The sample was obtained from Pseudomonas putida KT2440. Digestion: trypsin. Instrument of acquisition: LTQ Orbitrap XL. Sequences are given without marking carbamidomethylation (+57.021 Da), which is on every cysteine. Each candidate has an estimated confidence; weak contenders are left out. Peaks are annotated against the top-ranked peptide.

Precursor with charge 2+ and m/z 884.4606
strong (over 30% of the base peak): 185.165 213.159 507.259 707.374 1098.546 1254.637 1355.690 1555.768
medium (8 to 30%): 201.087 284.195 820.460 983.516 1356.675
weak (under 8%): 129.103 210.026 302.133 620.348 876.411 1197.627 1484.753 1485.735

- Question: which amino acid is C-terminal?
  Lysine (K).

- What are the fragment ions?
  507.259 y5
620.348 y6
707.374 y7
820.460 y8
983.516 y9
1098.546 y10
1197.627 y11
1254.637 y12
1355.690 y13
1484.753 y14
1555.768 y15
213.159 b2
284.195 b3
129.103 y1-H2O
185.165 a2
201.087 int AE
302.133 int AET

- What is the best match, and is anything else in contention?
  VIAETGVDYISIGAMTK
Confidence: 99%

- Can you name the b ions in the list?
  b2 and b3.